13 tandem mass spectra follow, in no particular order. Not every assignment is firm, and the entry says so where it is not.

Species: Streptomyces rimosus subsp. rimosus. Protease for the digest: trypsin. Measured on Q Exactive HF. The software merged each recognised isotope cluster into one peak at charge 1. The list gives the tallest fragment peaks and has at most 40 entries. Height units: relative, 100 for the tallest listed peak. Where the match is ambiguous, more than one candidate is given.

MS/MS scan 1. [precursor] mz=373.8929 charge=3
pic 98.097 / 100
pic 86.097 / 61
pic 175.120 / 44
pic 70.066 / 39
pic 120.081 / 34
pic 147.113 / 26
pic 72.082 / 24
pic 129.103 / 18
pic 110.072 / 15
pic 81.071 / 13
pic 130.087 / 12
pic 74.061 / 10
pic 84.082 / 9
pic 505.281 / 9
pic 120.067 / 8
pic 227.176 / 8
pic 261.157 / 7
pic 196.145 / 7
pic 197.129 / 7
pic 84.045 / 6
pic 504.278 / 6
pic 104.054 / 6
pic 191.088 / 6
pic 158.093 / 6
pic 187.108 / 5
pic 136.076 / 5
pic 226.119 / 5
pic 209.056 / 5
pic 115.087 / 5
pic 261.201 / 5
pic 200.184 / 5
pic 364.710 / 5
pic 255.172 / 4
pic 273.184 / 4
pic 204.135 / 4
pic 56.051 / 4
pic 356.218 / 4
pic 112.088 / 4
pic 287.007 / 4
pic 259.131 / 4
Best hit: LPQVHVVTAR (prob. 60%)
Explained peaks: 86.097 L/I immonium, 175.120 y1, 70.066 P immonium, 72.082 V immonium, 110.072 H immonium, 74.061 T immonium, 84.045 Q-17 immonium, 158.093 y1-17, 112.088 R-17 immonium

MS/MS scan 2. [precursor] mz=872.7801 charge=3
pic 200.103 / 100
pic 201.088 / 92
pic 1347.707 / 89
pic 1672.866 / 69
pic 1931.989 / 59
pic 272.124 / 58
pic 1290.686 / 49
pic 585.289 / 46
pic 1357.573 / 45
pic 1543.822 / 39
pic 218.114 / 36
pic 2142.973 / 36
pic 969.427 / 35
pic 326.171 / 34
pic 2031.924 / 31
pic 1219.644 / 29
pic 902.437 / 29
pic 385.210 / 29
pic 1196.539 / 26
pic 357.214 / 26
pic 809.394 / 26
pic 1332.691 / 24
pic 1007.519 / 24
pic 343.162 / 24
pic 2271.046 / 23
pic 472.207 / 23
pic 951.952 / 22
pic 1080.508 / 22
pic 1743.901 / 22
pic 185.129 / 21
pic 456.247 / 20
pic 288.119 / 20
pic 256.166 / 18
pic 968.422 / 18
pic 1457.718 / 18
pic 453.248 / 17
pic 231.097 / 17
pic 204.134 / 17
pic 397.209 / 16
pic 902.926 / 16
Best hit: LAAEAEPTAAPVRPTEAGAAGPVEAAQA (prob. 90%)
Chemical formula: C112H182N32O40; Theoretical neutral mass: 2615.3191 Da; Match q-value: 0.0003
Explained peaks: 200.103 y2-18, 201.088 y2-17, 1931.989 b21, 272.124 y3-17, 585.289 b6, 218.114 y2, 326.171 PVE internal, 385.210 b4, 357.214 a4, 1007.519 y22-18^2+, 343.162 y4-17, 472.207 y5-17, 185.129 b2, 456.247 b5, 256.166 b3, 397.209 PVEA internal

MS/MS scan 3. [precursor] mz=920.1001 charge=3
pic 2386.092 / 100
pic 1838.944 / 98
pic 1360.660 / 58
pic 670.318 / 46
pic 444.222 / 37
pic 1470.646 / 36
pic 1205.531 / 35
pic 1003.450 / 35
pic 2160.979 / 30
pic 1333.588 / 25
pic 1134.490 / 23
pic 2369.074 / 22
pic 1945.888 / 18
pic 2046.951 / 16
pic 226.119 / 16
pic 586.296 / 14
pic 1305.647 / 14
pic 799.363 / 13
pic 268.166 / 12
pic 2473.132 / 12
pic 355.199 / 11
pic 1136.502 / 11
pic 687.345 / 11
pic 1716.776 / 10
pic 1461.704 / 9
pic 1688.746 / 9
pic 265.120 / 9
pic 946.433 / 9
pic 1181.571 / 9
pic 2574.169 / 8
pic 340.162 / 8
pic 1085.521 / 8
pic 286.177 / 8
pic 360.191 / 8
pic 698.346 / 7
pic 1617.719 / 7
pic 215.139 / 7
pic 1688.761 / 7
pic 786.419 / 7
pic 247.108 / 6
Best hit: AITSPQNTGSIAFHQAMGFEPEPGDR (prob. 99%)
Chemical formula: C119H180N34O40S; Theoretical neutral mass: 2757.2817 Da; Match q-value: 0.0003
Explained peaks: 2386.092 y22, 670.318 y6, 444.222 y4, 1470.646 y13, 1205.531 y11, 1003.450 y9, 2160.979 y20, 1333.588 y12, 1134.490 y10, 2369.074 y22-17, 1945.888 y18, 2046.951 y19, 226.119 PQ internal, 799.363 y7, 268.166 b3-18, 2473.132 y23, 355.199 b4-18, 1136.502 y21-17^2+, 1688.746 y15, 946.433 y8, 2574.169 y24, 340.162 PQN internal, 286.177 b3, 1617.719 y14, 215.139 IT internal

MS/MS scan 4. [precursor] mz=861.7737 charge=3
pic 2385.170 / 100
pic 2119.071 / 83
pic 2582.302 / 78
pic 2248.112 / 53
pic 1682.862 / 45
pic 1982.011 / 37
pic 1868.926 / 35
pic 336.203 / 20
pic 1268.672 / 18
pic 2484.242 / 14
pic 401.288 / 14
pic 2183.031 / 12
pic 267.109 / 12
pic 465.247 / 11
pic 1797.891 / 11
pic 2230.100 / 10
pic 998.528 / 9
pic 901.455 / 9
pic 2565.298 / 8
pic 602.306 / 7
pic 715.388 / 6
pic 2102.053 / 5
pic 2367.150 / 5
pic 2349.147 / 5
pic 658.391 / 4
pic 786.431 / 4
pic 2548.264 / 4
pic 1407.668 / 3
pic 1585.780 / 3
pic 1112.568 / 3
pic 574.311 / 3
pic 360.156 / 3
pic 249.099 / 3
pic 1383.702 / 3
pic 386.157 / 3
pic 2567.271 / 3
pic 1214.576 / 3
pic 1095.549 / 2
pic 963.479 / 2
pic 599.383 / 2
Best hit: VVHEHLADWLDRNPNEAADIIR (prob. 99%)
Chemical formula: C113H175N35O35; Theoretical neutral mass: 2582.2990 Da; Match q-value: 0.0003
Explained peaks: 2385.170 y20, 2119.071 y18, 2248.112 y19, 1982.011 y17, 1868.926 y16, 336.203 b3, 1268.672 y11, 2484.242 y21, 401.288 y3, 2183.031 b19, 267.109 HE internal, 465.247 b4, 1797.891 y15, 2230.100 y19-18, 998.528 y9, 901.455 b8, 602.306 b5, 715.388 b6, 2102.053 y18-17, 2367.150 y20-18, 658.391 y6, 786.431 b7, 1585.780 b13, 1112.568 y10, 574.311 a5, 249.099 HE-18 internal, 1383.702 y12, 1095.549 y10-17

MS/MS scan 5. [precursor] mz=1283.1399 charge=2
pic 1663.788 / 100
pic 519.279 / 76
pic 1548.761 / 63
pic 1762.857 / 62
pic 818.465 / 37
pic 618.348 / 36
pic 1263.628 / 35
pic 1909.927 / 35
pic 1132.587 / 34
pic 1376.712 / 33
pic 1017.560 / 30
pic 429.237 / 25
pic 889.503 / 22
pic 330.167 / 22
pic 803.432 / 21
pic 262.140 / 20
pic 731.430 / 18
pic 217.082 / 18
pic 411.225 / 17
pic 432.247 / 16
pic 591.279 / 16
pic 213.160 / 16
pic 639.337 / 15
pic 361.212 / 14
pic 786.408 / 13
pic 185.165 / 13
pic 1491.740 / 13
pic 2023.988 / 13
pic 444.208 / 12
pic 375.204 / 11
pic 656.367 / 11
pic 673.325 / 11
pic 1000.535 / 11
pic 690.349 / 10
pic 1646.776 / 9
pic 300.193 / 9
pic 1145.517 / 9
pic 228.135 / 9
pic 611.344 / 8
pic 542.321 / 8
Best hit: LVSELNFVDGDLMDQASLVSAVDK (prob. 99%)
Chemical formula: C111H181N27O40S; Theoretical neutral mass: 2564.2680 Da; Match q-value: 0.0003
Explained peaks: 1663.788 y16, 519.279 y5, 1548.761 y15, 1762.857 y17, 818.465 y8, 618.348 y6, 1263.628 y12, 1909.927 y18, 1132.587 y11, 1376.712 y13, 1017.560 y10, 429.237 b4, 889.503 y9, 330.167 SEL internal, 803.432 b7, 262.140 y2, 731.430 y7, 217.082 SE internal, 411.225 b4-18, 432.247 y4, 213.160 b2, 639.337 b6-17, 361.212 y3, 786.408 b7-17, 185.165 a2, 1491.740 y14, 2023.988 y19, 444.208 SELN internal, 375.204 LNF internal, 656.367 b6, 1000.535 y10-17, 1646.776 y16-17, 300.193 b3, 228.135 LN internal, 542.321 b5

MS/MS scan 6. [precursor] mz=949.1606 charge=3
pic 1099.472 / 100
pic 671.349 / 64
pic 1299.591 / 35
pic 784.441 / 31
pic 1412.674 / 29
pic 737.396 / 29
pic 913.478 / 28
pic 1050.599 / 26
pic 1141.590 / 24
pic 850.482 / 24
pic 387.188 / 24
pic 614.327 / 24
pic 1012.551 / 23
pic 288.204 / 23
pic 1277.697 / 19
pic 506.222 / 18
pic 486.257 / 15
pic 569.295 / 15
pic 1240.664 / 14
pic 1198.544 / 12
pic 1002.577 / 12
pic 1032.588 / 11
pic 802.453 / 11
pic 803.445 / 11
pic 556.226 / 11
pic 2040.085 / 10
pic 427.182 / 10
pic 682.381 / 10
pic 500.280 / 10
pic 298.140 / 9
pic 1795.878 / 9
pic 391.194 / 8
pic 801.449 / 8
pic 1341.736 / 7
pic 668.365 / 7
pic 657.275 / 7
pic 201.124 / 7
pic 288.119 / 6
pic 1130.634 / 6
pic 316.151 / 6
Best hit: IHTSAAGVLVTPEAEEVEVEIGPNDLR (prob. 90%)
Chemical formula: C123H201N33O44; Theoretical neutral mass: 2844.4505 Da; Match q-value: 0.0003
Explained peaks: 671.349 y6, 784.441 y7, 737.396 b8, 913.478 y8, 1050.599 b11, 1141.590 y10, 850.482 b9, 614.327 y5, 1012.551 y9, 288.204 y2, 1240.664 y11, 1032.588 b11-18, 556.226 PEAEE internal, 427.182 PEAE internal, 298.140 PEA internal, 1795.878 y16, 201.124 VT internal

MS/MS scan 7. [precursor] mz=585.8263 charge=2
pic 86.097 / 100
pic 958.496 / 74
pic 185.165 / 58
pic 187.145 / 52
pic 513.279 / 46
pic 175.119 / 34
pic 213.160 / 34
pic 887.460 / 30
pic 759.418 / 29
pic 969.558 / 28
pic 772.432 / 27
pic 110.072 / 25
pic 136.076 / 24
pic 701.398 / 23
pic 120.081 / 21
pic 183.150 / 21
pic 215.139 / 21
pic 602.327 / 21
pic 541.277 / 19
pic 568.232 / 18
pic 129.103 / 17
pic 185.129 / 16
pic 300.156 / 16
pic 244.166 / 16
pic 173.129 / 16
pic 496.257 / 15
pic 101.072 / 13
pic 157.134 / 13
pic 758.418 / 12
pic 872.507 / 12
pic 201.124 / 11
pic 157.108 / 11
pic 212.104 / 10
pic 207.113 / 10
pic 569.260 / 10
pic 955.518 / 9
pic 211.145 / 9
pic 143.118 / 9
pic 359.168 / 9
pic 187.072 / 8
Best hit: VLADAVENALR (prob. 99%)
Chemical formula: C50H87N15O17; Theoretical neutral mass: 1169.6404 Da; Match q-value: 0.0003
Explained peaks: 86.097 L/I immonium, 958.496 y9, 185.165 a2, 175.119 y1, 213.160 b2, 887.460 y8, 772.432 y7, 701.398 y6, 602.327 y5, 185.129 LA internal, 300.156 LAD internal, 157.134 LA-28 internal, 157.108 y1-18, 187.072 AD internal

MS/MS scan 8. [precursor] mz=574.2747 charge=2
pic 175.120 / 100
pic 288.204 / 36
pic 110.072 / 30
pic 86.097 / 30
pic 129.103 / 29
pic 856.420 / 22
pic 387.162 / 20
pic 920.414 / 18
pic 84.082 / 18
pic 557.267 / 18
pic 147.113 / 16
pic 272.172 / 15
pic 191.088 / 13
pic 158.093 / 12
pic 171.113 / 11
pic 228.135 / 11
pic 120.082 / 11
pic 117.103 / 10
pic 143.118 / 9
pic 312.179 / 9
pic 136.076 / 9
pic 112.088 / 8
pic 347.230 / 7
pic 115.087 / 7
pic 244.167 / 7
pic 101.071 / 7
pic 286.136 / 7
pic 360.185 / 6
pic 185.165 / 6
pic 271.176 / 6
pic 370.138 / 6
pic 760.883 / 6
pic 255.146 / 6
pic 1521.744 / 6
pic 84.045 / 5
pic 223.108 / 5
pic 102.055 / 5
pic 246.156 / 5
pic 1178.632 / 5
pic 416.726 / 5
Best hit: VQPDEGVTM[+15.9949]R (prob. 60%)
Explained peaks: 175.120 y1, 856.420 y8-64, 920.414 y8, 158.093 y1-17, 228.135 b2, 112.088 R-17 immonium, 101.071 Q immonium, 84.045 E-18 immonium, 102.055 E immonium

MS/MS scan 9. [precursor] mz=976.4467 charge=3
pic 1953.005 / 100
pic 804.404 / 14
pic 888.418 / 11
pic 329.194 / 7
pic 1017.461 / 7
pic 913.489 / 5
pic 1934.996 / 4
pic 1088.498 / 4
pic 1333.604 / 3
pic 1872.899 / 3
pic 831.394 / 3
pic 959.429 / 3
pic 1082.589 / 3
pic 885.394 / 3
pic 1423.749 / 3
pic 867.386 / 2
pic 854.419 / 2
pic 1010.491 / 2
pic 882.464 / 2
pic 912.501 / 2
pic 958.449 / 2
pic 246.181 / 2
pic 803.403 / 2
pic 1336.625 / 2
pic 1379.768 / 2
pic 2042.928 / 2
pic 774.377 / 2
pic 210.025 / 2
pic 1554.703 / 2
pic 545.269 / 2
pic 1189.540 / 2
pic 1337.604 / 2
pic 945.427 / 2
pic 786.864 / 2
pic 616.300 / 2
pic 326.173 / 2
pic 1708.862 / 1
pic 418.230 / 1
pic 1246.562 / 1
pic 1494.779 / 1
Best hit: GGAPLDESGTPAASGSPAASGTAEGGSAATDGPR (prob. 90%)
Chemical formula: C117H187N37O51; Theoretical neutral mass: 2926.3177 Da; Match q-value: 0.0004
Explained peaks: 888.418 y10, 329.194 y3, 1017.461 y11, 1088.498 y12, 1333.604 y15, 831.394 y9, 885.394 b10, 867.386 b10-18, 2042.928 y24, 774.377 y8, 1554.703 y18-18, 545.269 y5, 1189.540 y13, 1337.604 b16-18, 786.864 y18^2+, 616.300 y6, 326.173 PLD internal, 1246.562 y14

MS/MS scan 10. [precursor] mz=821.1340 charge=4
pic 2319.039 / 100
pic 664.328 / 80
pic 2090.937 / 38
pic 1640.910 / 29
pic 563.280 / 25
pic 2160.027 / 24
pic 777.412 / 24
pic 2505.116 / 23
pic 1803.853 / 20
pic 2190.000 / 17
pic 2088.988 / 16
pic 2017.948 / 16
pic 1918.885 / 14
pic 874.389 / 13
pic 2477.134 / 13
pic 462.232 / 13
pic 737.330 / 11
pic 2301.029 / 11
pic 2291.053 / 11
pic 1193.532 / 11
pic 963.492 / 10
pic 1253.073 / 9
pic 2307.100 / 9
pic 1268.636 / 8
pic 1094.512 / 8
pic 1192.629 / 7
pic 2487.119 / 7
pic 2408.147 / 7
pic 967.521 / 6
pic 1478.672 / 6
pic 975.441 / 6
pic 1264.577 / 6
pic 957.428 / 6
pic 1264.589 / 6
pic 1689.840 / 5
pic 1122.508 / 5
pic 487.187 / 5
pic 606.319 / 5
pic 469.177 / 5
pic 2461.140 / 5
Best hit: ILNKQQDDFGKSVTDC[+57.0215]TSNFC[+57.0215]LFQSNSK (prob. 60%)
Explained peaks: 563.280 y5, 1094.512 parent^3+, 1689.840 b15

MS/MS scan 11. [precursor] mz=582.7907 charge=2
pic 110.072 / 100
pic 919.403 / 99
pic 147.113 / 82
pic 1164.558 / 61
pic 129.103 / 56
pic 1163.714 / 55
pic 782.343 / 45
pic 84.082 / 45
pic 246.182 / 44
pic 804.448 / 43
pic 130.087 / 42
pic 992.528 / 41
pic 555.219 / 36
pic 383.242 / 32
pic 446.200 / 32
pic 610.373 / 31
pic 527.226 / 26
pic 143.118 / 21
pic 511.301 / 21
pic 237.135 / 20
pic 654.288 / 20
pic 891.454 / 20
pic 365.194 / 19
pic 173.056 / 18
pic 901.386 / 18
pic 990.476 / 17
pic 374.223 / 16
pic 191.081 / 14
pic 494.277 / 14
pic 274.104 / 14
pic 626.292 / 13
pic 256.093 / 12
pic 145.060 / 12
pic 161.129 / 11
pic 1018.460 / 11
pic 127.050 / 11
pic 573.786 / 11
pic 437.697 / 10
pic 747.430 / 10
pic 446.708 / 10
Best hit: GDTSGHVQHVK (prob. 99%)
Chemical formula: C48H77N17O17; Theoretical neutral mass: 1163.5683 Da; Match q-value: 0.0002
Explained peaks: 110.072 H immonium, 919.403 b9, 147.113 y1, 129.103 y1-18, 782.343 b8, 84.082 K-17 immonium, 246.182 y2, 804.448 y7, 130.087 y1-17, 992.528 y9, 555.219 b6, 383.242 y3, 610.373 y5, 527.226 a6, 511.301 y4, 237.135 HV internal, 654.288 b7, 365.194 HVQ internal, 173.056 b2, 901.386 b9-18, 990.476 a10, 374.223 y6^2+, 494.277 y4-17, 274.104 b3, 626.292 a7, 256.093 b3-18, 145.060 a2, 1018.460 b10, 573.786 parent-18^2+, 747.430 y6

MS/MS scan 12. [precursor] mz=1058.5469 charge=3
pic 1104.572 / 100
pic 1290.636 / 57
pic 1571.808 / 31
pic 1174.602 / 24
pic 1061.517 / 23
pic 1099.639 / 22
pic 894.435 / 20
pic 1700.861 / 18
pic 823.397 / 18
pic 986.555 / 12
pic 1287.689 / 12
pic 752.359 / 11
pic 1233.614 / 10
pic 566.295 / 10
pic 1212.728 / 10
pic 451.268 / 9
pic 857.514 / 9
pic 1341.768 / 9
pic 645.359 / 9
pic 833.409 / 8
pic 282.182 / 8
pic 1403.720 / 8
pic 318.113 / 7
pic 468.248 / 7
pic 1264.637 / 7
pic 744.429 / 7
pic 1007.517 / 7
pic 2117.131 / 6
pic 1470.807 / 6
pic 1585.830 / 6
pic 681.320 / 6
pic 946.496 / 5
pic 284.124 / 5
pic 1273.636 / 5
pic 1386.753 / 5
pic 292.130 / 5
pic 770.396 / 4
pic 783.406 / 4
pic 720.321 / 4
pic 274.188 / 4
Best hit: YGALADELLDLIVTDPALGEPLAAADDYLR (prob. 99%)
Chemical formula: C143H225N33O48; Theoretical neutral mass: 3172.6180 Da; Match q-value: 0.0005
Explained peaks: 1104.572 y10, 1290.636 y12, 1571.808 y15, 1174.602 b11, 1061.517 b10, 894.435 y8, 823.397 y7, 1287.689 b12, 752.359 y6, 1233.614 y11, 566.295 y4, 451.268 y3, 833.409 b8, 282.182 PAL internal, 1403.720 y13, 468.248 PALGE internal, 1007.517 y9, 681.320 y5, 946.496 b9, 284.124 DPA internal, 1386.753 b13, 292.130 b3, 720.321 b7

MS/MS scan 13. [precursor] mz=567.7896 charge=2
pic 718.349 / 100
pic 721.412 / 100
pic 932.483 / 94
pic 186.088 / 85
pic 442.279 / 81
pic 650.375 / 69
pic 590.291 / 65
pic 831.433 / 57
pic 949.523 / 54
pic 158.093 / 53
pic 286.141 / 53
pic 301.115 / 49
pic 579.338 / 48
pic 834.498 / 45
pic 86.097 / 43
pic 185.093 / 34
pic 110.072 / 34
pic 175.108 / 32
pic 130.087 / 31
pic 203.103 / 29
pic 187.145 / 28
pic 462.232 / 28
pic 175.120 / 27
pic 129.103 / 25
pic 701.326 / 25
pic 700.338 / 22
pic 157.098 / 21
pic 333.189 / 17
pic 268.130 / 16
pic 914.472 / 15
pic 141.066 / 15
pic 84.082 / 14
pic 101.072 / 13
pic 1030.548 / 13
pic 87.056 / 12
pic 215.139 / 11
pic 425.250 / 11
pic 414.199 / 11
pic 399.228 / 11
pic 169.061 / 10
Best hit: TTTLQQEASR (prob. 99%)
Chemical formula: C45H79N15O19; Theoretical neutral mass: 1133.5677 Da; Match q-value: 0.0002
Explained peaks: 718.349 y6, 932.483 y8, 590.291 y5, 831.433 y7, 158.093 y1-17, 286.141 b3-18, 86.097 L/I immonium, 185.093 b2-18, 175.108 a2, 203.103 b2, 187.145 TL-28 internal, 462.232 y4, 175.120 y1, 701.326 y6-17, 700.338 y6-18, 333.189 y3, 914.472 y8-18, 101.072 Q immonium, 215.139 TL internal, 399.228 b4-18